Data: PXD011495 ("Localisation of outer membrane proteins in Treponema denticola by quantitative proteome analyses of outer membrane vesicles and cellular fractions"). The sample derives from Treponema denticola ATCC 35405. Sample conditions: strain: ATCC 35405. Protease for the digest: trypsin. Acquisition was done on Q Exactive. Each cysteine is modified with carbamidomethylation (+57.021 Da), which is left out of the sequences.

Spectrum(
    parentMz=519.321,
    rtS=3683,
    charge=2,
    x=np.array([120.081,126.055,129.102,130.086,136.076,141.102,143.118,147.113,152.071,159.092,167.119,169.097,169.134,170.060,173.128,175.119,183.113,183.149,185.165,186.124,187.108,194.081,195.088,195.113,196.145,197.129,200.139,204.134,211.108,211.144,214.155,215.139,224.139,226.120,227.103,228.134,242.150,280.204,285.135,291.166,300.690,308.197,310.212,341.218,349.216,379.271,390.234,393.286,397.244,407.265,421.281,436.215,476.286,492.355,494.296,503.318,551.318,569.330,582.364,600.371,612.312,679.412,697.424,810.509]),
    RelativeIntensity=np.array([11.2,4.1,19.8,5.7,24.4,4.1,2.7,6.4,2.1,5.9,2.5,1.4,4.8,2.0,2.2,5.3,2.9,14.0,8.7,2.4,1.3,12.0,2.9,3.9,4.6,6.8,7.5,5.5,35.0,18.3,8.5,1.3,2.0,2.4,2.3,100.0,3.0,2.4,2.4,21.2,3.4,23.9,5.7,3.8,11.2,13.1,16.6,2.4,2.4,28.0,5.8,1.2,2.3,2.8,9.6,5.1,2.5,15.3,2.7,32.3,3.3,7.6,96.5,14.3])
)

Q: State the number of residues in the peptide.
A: 10 residues long.

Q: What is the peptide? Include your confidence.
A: VQLPPLVSGK
Conf.: 99%

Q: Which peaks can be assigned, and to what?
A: 129.10 is y1-18, 130.09 is y1-17, 147.11 is y1, 167.12 is int PP-28, 183.15 is int LP-28, 186.12 is y2-18, 187.11 is y2-17, 195.11 is int PP, 200.14 is a2, 204.13 is y2, 211.11 is b2-17, 211.14 is int LP, 214.16 is int QL-28, 228.13 is b2, 242.15 is int QL, 291.17 is y3, 300.69 is y6^2, 308.20 is int LPP, 310.21 is int PLV, 341.22 is b3, 349.22 is y7^2, 390.23 is y4, 397.24 is y8-17^2, 407.27 is int PPLV, 421.28 is int LPPL, 494.30 is int PPLVS, 503.32 is y5, 551.32 is int PPLVSG, 582.36 is y6-18, 600.37 is y6, 679.41 is y7-18, 697.42 is y7, 810.51 is y8

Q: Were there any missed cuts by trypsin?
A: Missed cleavages: none.